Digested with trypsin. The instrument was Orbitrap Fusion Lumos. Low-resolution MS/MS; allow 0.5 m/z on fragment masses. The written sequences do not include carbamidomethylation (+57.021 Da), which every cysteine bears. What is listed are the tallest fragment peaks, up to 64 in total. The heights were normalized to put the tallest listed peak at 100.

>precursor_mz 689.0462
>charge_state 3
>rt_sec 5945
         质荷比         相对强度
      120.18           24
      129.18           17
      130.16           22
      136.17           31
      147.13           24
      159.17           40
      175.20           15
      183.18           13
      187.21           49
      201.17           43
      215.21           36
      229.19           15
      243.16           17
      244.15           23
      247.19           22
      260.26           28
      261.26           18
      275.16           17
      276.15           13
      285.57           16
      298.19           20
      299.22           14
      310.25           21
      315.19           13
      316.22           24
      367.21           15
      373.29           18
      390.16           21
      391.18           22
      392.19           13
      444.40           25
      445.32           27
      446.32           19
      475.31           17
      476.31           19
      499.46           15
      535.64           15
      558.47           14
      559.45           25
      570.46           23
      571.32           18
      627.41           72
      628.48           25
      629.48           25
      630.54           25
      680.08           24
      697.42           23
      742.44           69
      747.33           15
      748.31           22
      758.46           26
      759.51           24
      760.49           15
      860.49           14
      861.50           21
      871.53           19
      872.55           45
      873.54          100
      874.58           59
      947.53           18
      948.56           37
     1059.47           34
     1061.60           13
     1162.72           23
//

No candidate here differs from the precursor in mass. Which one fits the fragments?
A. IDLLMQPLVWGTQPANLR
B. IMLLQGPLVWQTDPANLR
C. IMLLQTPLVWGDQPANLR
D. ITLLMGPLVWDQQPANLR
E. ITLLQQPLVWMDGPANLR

Choose E, ITLLQQPLVWMDGPANLR.

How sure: 99%
Fragment assignments:
| m/z | ion |
|---|---|
| 159.17 | imm. W |
| 175.20 | y1 |
| 187.21 | a2 |
| 215.21 | b2 |
| 310.25 | b3-18 |
| 570.46 | y5 |
| 627.41 | y6 |
| 628.48 | y6+i |
| 697.42 | b6 |
| 742.44 | y7 |
| 873.54 | y8 |
| 874.58 | y8+i |
| 1059.47 | y9 |